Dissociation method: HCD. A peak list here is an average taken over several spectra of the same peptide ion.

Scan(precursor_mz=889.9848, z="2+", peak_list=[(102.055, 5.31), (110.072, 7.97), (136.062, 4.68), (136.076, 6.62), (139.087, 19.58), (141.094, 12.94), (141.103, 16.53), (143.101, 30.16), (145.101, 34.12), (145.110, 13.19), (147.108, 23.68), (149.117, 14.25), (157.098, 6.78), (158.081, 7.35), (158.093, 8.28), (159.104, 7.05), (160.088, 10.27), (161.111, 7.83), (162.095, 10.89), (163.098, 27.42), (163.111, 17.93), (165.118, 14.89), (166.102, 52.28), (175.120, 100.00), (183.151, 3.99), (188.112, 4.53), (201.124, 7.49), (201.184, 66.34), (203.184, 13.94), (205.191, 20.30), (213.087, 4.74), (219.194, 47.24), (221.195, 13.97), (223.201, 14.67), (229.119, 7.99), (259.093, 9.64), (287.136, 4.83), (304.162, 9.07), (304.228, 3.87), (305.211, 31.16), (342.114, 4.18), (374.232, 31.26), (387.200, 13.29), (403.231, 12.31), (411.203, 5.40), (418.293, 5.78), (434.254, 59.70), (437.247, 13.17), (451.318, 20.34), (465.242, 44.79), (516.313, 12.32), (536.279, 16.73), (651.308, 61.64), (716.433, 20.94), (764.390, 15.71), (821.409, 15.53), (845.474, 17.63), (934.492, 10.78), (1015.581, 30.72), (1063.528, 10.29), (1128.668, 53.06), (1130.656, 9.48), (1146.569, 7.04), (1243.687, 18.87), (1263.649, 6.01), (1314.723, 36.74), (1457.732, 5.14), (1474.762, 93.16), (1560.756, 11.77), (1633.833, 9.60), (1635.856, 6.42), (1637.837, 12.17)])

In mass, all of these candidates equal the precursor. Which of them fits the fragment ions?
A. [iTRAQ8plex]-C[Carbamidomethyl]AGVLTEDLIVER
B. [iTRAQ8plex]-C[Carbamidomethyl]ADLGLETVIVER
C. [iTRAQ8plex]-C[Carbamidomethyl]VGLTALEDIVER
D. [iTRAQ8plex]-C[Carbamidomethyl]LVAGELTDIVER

Select B ([iTRAQ8plex]-C[Carbamidomethyl]ADLGLETVIVER).

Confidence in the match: very strong, 99%
Peak labels: 175.120 is y_1+ | 651.308 is b_3+ | 1128.668 is y_10+ | 465.242 is b_1+ | 1314.723 is y_12+ | 305.211 is intact tag | 1015.581 is y_9+ | 716.433 is y_6+ | 1243.687 is y_11+ | 845.474 is y_7+ | 536.279 is b_2+ | 764.390 is b_4+ | 821.409 is b_5+ | 437.247 is a_1+ | 516.313 is y_4+ | 403.231 is y_3+ | 934.492 is b_6+ | 1063.528 is b_7+ | 304.162 is y_2+ | 158.093 is y_1-NH3+ | 1146.569 is b_8-H2O+ | 1263.649 is b_9+ | 102.055 is immonium E | 287.136 is y_2-NH3+